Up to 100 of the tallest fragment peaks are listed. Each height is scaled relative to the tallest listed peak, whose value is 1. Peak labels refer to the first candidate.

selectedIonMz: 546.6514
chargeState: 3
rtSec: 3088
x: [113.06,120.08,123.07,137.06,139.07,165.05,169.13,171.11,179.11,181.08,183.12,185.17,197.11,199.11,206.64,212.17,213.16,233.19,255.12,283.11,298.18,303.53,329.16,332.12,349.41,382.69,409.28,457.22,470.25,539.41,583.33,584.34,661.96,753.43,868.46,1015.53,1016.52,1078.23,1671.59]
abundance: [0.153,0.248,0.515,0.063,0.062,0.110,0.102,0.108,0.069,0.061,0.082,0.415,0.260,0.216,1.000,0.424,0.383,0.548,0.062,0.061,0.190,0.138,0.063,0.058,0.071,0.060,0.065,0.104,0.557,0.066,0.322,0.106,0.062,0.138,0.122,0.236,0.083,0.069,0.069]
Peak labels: Imm-F (120.08) | a2+ (171.11) | b2+ (199.11) | b3+ (298.18) | int(PVIV) (409.28) | y4+ (470.25) | y5+ (583.33) | y7+ (753.43) | y8+ (868.46) | y9+ (1015.53)
Interpretation: TPVIVLFDGILGHTR
Estimated probability: 0.99
PTMs: none
Theoretical neutral mass: 1636.9301 Da
Precursor mass error: +1.4 ppm
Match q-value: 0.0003

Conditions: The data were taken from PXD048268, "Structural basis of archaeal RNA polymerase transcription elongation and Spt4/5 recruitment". Source species: Pyrococcus furiosus. Structure-function study of archaeal RNA polymerase and Spt4/5 in Pyrococcus furiosus. Affinity purification-mass spectrometry compared His-tagged RNA polymerase (rpoD-tagged strain) pulldowns with a His-tag-only control strain to identify interacting proteins, four replicates each. Recorded for this sample: material: His-tag affinity eluate from cell lysate; genotype: His-tagged rpoD (RNA polymerase subunit D); treatment: pulldown bait: His-tagged RNA polymerase; time: 12 hours growth; medium: half-strength SME with yeast extract, peptone, pyruvate; setting: 95 °C, anaerobic. Digested with trypsin. These spectra were measured on Q Exactive HF.